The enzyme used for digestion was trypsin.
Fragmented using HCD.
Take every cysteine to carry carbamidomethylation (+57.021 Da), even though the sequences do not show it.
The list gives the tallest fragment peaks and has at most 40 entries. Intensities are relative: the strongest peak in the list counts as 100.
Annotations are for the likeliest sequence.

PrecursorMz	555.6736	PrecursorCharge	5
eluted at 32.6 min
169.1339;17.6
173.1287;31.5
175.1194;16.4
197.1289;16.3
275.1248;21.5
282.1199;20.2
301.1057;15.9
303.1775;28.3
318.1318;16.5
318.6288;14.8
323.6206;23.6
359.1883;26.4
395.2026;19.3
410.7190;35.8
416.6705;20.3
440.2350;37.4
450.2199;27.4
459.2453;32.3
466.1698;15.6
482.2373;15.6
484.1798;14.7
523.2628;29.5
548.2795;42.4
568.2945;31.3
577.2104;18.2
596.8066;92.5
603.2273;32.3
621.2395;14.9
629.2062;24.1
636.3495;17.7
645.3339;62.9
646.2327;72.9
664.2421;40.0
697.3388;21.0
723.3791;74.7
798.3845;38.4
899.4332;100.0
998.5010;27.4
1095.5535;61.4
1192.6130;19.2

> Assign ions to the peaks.
int PV-CO (169.1339), y1+ (175.1194), int PV (197.1289), int SGH (282.1199), y3+ (303.1775), b2+ (318.1318), b6-H2O++ (323.6206), int LSGH (395.2026), b8-H2O++ (416.6705), y4+ (440.2350), y8++ (450.2199), y10++ (548.2795), y5+ (568.2945), b5+ (577.2104), y11++ (596.8066), y12++ (645.3339), b6-H2O+ (646.2327), b6+ (664.2421), y6+ (697.3388), y7+ (798.3845), y8+ (899.4332), y9+ (998.5010), y10+ (1095.5535), y11+ (1192.6130)

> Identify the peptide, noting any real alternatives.
(+43.01)-HHSDGSVSLSGHLQPPPVTTEQHGAR
Conf.: 99%

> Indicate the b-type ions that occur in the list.
b2, b5 and b6.